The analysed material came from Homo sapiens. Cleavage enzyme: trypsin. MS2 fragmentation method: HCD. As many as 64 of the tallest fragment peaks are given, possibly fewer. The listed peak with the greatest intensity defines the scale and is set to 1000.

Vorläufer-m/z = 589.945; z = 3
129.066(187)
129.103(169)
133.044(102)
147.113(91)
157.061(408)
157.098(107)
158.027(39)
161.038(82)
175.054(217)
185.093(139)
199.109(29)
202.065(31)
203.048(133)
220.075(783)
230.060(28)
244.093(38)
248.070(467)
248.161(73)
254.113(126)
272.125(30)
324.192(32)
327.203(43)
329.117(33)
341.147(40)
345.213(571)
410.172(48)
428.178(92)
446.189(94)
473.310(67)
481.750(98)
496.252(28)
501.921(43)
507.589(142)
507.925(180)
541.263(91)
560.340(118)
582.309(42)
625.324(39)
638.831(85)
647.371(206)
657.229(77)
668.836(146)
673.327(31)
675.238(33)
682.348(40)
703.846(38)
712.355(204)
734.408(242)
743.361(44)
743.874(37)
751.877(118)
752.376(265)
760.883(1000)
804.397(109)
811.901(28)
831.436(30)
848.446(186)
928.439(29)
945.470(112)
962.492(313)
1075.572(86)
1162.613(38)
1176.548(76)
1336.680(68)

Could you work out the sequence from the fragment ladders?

The precursor ion (m/z 589.945, charge 3+) has a neutral mass of 1766.813 Da.

From the C-terminus, the y series, with water plus one proton (19.018) as its origin:
y1 147.113: +128.095 = K
y2 248.161: +101.048 = T
y3 345.213: +97.052 = P
y4 473.310: +128.097 = K
y5 560.340: +87.030 = S
y6 647.371: +87.031 = S
y7 734.408: +87.037 = S
y8 848.446: +114.038 = N
y9 962.492: +114.046 = N
y10 1075.572: +113.080 = L/I
y11 1162.613: +87.041 = S
y13 1336.680: +174.067 = maybe S + S
Going from the last y ion to the whole peptide (MH+): 431.14 = an open gap

Combined: (431.14 Da)(174.067 Da)SLNNSSSKPTK. These steps give only the mass of each gap. L stands for leucine or isoleucine, which have the same mass.

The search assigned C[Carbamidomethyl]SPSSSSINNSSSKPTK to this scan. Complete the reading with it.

431.14: C[Carbamidomethyl]SPS, 431.147 by calculation
174.067: SS, 174.064 by calculation
Total: 1766.810 Da calculated, 1766.813 Da from the precursor.

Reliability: secure, 99%
Peaks accounted for: 129.103 y1-H2O | 133.044 a1 | 147.113 y1 | 157.098 int SP-CO | 185.093 int SP | 199.109 int PT | 220.075 a2 | 230.060 b2-H2O | 248.070 b2 | 248.161 y2 | 254.113 int SPS-H2O | 272.125 int SPS | 324.192 y6 2+ | 327.203 y3-H2O | 345.213 y3 | 446.189 int PSSSS | 473.310 y4 | 481.750 y9 2+ | 507.589 y15 3+ | 507.925 y15 3+ iso1 | 560.340 y5 | 625.324 y12 2+ | 647.371 y6 | 668.836 y13 2+ | 675.238 b7-H2O | 703.846 y14-NH3 2+ | 712.355 y14 2+ | 734.408 y7 | 751.877 y15-H2O 2+ | 752.376 y15-NH3 2+ | 760.883 y15 2+ | 804.397 y16 2+ | 848.446 y8 | 945.470 y9-NH3 | 962.492 y9 | 1075.572 y10 | 1162.613 y11 | 1336.680 y13